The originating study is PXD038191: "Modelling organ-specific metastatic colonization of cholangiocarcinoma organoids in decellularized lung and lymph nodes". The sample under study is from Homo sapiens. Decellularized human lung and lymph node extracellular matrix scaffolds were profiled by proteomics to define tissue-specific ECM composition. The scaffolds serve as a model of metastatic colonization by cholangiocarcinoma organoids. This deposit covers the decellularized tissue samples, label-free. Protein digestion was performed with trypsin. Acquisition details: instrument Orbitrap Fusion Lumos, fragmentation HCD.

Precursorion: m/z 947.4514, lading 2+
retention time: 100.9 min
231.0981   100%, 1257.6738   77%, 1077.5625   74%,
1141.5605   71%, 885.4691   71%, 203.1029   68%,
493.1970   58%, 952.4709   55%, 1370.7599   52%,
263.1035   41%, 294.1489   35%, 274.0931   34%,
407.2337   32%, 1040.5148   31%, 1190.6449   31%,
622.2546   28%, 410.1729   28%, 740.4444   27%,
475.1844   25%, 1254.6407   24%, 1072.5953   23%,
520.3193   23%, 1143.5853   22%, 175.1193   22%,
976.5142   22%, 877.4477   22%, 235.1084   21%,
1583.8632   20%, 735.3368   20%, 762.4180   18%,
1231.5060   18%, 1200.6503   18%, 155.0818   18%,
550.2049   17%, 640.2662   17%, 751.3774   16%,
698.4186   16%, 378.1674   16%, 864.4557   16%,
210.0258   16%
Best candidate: TEFDFITYDNQLLM(ox)K (prob. 99%)
PTMs: oxidation on M14
Molecular formula: C86H128N18O28S
Theoretical neutral mass: 1892.8866 Da
Precursor error: +0.9 ppm
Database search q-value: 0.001
Source protein: Collagen alpha-5(VI) chain (COL6A5, A8TX70)
Annotated peaks:
a2	203.10
b2	231.10
int(FD-CO)	235.11
int(FD)	263.10
y2	294.15
b3	378.17
y3	407.23
int(FDF)	410.17
b4-H2O	475.18
b4	493.20
y4	520.32
b5-H2O	622.25
b5	640.27
y6-CH4SO	698.42
b6-H2O	735.34
y6	762.42
y7	877.45
y8-CH4SO	976.51
y8	1040.51
y9-CH4SO	1077.56
y9	1141.56
y10-CH4SO	1190.64
y10	1254.64